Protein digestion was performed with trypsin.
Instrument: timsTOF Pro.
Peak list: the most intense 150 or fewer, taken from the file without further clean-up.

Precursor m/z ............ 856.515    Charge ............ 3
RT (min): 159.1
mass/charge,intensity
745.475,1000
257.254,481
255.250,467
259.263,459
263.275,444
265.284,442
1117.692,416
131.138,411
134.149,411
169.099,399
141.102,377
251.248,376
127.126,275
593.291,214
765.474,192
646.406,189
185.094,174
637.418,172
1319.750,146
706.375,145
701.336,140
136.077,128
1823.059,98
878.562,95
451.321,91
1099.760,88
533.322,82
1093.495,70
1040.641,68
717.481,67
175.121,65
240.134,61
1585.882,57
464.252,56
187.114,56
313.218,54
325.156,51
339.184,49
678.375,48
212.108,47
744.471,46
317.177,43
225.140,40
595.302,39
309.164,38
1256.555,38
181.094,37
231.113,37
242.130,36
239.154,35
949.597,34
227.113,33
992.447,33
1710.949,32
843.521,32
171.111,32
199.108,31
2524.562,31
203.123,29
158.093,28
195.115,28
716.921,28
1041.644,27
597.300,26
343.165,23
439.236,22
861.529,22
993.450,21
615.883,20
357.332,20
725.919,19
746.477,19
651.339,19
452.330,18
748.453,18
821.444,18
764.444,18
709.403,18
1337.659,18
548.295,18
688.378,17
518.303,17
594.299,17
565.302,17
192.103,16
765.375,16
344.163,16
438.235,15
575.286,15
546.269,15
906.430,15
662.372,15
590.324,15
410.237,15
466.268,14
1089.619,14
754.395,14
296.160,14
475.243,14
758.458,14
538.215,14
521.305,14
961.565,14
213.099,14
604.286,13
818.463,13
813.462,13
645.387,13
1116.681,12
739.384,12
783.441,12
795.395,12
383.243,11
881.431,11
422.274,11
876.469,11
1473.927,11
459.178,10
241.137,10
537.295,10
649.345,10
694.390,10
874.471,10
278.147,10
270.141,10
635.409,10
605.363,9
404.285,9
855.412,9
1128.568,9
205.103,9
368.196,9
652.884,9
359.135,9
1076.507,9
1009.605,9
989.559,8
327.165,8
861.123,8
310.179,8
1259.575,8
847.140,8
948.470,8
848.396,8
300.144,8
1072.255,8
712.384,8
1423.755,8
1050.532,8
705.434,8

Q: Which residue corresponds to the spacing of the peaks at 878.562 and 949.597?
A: The spacing comes out at 71.035. That corresponds to alanine (A), residue mass 71.037.

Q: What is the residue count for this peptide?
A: 19 residues long.

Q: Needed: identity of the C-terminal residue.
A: Lysine, i.e. K.

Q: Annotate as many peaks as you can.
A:
451.321,y1+
637.418,y3+
765.474,y4+
383.243,y4++
878.562,y5+
949.597,y6+
1117.692,y8+
615.883,y9++
764.444,y12++
1823.059,y15+
961.565,y16++
404.285,b1+
533.322,b2+
646.406,b3+
745.475,b4+
1040.641,b7+
748.453,y4-NH3+
861.529,y5-NH3+
1009.605,y17-NH3++
1319.750,b10-H2O+
717.481,a4+
240.134,internal PAA
278.147,internal PPT-H2O
296.160,internal PPT
464.252,internal PPTPA
593.291,internal PPTPAE
127.126,reporter ion
131.138,reporter ion
134.149,reporter ion
241.137,internal PAA isotope
594.299,internal PPTPAE isotope
746.477,b4+ isotope
1041.644,b7+ isotope

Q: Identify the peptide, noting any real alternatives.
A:
1) [+304.2071]-VELVPPTPAEIPAAIQSVK[+304.2071], 99%